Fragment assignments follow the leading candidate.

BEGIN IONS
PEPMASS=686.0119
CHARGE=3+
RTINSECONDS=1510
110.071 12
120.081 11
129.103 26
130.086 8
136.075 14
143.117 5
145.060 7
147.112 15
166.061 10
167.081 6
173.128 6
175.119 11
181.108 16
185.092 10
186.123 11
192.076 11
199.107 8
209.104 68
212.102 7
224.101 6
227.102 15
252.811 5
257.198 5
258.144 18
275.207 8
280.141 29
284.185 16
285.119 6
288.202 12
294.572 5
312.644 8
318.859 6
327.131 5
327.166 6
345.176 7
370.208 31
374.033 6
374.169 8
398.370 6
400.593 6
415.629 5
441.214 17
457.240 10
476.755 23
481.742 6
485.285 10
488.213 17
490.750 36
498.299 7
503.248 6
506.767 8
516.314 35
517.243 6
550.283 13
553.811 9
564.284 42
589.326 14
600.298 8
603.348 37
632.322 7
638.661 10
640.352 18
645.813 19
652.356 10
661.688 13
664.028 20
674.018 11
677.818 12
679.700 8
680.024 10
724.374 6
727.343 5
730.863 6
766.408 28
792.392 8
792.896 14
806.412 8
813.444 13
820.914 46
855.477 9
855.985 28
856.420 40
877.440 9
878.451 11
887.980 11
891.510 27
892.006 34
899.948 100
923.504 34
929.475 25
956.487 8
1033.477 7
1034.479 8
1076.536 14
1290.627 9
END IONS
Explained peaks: 147.112 (y1), 275.207 (y2), 516.314 (y5), 603.348 (y6), 929.475 (y8), 1076.536 (y9), 792.392 (y13(2+)), 820.914 (y14(2+)), 856.420 (y15(2+)), 899.948 (y16(2+)), 600.298 (y16(3+)), 956.487 (y17(2+)), 145.060 (b2), 258.144 (b3), 345.176 (b4), 441.214 (b9(2+)), 490.750 (b10(2+)), 564.284 (b11(2+)), 1290.627 (b12), 645.813 (b12(2+)), 727.343 (b13(2+)), 129.103 (y1-H2O), 130.086 (y1-NH3), 257.198 (y2-H2O), 498.299 (y5-H2O), 327.166 (b4-H2O), 481.742 (b10-H2O(2+)), 167.081 (SP-H2O internal), 185.092 (SP internal), 186.123 (GK internal), 327.131 (YY internal), 370.208 (PSGK internal), 110.071 (Imm-H), 120.081 (Imm-F), 136.075 (Imm-Y), 792.896 (y13(2+) 13C)
Putative peptide: SGLSAGHRDVFYYSPSGKK - almost certain, 99%
PTMs: none | Theoretical neutral mass: 2055.0174 Da | Protein: Methyl-CpG-binding domain protein 3 (MBD3, O95983) | Species: Homo sapiens | Observed mass: 2055.014 Da | Stretches of unproven order: S1-G2, H7-D9, P15-G17

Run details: Species: Homo sapiens. Conditions of this sample: run type: fraction series; material: purified dynactin complex from brain; treatment: BS3 crosslinking; dose: 1.5 mM BS3; time: 2 hours crosslinking at 4 °C; extract: strong cation exchange crosslink enrichment; fraction: SCX fractions 24-27. Protein cleavage by trypsin. Mass spectrometer: Orbitrap Fusion Lumos.